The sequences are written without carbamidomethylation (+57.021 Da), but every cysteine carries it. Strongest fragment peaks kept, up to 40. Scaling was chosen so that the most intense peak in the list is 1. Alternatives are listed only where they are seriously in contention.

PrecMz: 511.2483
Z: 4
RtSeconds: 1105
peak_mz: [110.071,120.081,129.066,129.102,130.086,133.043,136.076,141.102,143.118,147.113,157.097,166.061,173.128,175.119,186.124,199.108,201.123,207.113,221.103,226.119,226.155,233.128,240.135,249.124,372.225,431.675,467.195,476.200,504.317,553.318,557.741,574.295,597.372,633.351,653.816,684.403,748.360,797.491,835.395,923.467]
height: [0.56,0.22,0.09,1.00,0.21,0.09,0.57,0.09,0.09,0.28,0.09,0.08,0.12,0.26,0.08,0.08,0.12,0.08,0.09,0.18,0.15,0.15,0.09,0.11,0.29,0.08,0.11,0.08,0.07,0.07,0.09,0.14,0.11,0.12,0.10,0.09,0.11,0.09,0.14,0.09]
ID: SSHHETNSAYMLSPKPQK
Estimated confidence: 90%
Other contenders: -
Modified residues: none | Calculated monoisotopic mass: 2040.9687 Da | Error: -2.3 ppm | Share of listed intensity explained: 52% | Cleavages seen: 6 of 17 | Order not fixed by the main ion series: S1-A9, Y10-M11, P14-K15, P16-Q17
Matched peaks: 110.071 = immonium H; 129.102 = y1-H2O; 130.086 = y1-NH3; 136.076 = immonium Y; 147.113 = y1; 372.225 = y3; 431.675 = b8-H2O++; 467.195 = b9-H2O++; 476.200 = b9++; 597.372 = y5; 684.403 = y6; 797.491 = y7

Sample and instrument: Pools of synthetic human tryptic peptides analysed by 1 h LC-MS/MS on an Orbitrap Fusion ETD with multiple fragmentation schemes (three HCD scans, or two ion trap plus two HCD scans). Recorded for this sample: run type: standard. Frag. method: HCD. These are synthetic peptides, not a digest.